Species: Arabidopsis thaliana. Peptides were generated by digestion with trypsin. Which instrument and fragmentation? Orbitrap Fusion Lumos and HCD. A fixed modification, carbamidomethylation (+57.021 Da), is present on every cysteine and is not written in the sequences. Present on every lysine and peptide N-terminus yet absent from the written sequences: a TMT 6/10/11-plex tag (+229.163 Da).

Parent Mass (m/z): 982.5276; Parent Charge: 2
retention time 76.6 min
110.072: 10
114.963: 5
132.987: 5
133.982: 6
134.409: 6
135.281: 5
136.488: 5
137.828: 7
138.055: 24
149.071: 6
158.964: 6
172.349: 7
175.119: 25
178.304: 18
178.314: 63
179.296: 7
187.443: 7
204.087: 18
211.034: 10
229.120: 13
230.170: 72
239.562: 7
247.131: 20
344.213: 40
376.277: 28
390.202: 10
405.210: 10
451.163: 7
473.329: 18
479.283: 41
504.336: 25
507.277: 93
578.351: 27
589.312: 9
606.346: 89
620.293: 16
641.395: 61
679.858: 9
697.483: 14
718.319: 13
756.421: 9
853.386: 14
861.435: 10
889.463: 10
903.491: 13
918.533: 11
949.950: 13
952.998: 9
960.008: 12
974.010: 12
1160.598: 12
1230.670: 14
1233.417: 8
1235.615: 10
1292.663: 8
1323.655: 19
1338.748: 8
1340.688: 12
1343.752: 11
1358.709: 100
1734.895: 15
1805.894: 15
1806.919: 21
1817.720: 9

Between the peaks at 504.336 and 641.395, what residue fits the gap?
The observed gap, 137.059, agrees with the residue mass of histidine (H), 137.059.

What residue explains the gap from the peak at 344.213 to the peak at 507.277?
The gap equals 163.064 and corresponds to tyrosine (Y), which has a residue mass of 163.063.

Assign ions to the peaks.
376.277  y1 +K
504.336  y2 +Q
641.395  y3 +H
756.421  y4 +D
903.491  y5 +F
1160.598  y7 +WA
1358.709  y9 +PT
679.858  y9++
344.213  b1 +N
507.277  b2 +Y
606.346  b3 +V
1323.655  b9
1340.688  y9-H2O
479.283  a2
578.351  a3
974.010  precursor-NH3++
718.319  int(PTWAFD)
110.072  H immonium
230.170  cleaved tag

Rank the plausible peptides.
NYVPTWAFDHQK - 99%